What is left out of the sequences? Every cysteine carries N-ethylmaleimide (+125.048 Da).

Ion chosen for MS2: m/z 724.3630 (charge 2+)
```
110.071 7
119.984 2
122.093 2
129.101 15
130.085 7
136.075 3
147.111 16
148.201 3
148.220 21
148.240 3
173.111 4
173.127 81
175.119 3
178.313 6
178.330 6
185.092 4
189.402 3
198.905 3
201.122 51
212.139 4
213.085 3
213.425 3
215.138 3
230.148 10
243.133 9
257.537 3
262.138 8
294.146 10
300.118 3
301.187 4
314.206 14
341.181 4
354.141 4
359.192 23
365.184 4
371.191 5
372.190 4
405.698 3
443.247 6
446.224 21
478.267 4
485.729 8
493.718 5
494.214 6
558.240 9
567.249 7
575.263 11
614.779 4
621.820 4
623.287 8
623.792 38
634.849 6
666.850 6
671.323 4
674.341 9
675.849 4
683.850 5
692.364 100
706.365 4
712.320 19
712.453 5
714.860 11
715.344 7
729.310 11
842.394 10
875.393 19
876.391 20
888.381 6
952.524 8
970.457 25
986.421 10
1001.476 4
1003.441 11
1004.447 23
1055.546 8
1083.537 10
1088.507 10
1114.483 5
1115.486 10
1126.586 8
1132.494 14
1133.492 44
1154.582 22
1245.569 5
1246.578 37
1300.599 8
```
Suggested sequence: DRAEQELQLAM(+15.99)K
Confidence in the match: probable
PTMs: oxidation on M11; Chemical formula: C59H102N18O22S; Monoisotopic mass: 1446.7137 Da; Mass error: -1.5 ppm; Bond coverage: 7 of 11; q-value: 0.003; Measured neutral mass: 1446.711 Da
Identified fragments: y1-18 (129.10), y1-17 (130.09), y1 (147.11), y2-64 (230.15), y2 (294.15), y3-64 (301.19), y3 (365.18), y4 (478.27), b8^2+ (485.73), y11-64^2+ (634.85), y11^2+ (666.85), p-64^2+ (692.36), b6 (729.31), b7 (842.39), b8 (970.46), a9 (1055.55), b9 (1083.54), a10 (1126.59), b10 (1154.58)

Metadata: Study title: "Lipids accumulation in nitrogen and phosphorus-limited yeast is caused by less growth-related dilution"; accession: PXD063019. Species listed for the study: Yarrowia lipolytica and Rhodotorula toruloides. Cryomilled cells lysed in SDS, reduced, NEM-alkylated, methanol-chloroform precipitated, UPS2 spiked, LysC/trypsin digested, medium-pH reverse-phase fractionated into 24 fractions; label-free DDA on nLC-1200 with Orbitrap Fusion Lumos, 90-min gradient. Sample details: strain: IFO0880; material: cells; method: label-free data-dependent acquisition, Orbitrap Fusion Lumos. Digested with trypsin. Fragmented using HCD.